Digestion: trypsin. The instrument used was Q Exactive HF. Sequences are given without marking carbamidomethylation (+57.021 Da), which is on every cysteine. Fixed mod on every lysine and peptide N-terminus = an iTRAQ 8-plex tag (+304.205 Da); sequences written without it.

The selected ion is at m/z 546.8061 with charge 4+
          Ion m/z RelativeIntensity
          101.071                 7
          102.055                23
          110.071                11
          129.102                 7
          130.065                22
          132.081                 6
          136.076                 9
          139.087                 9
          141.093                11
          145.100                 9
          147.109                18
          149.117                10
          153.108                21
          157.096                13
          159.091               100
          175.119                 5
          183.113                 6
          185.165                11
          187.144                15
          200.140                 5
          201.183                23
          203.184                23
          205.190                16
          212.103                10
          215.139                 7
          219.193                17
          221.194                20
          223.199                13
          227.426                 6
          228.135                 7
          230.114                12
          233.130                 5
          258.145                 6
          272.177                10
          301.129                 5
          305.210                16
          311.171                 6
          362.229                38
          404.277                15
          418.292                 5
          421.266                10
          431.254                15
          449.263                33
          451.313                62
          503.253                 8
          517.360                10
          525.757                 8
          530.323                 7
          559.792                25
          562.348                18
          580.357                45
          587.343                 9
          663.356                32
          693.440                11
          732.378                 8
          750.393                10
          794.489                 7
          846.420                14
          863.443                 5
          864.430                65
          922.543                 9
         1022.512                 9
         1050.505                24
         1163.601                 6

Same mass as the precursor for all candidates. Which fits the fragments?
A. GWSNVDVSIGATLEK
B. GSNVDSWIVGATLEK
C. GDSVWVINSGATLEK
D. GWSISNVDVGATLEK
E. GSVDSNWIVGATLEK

Answer: E (GSVDSNWIVGATLEK). Matched b and y ions per candidate: 6 for A, 10 for B, 7 for C, 7 for D and 12 for E.

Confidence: very high
Peaks accounted for:
| m/z | ion |
|---|---|
| 102.055 | immonium E |
| 129.102 | int(VG-CO) |
| 157.096 | int(VG) |
| 159.091 | immonium W |
| 187.144 | int(TL-CO) |
| 212.103 | int(GAT-H2O) |
| 215.139 | int(TL) |
| 230.114 | int(GAT) |
| 301.129 | int(NW) |
| 305.210 | intact tag |
| 362.229 | b1 |
| 421.266 | a2 |
| 431.254 | b2-H2O |
| 449.263 | b2 |
| 451.313 | y1 |
| 530.323 | b3-H2O |
| 562.348 | y2-H2O |
| 580.357 | y2 |
| 663.356 | b4 |
| 693.440 | y3 |
| 732.378 | b5-H2O |
| 750.393 | b5 |
| 794.489 | y4 |
| 846.420 | b6-H2O |
| 864.430 | b6 |
| 922.543 | y6 |
| 1022.512 | a7 |
| 1050.505 | b7 |
| 1163.601 | b8 |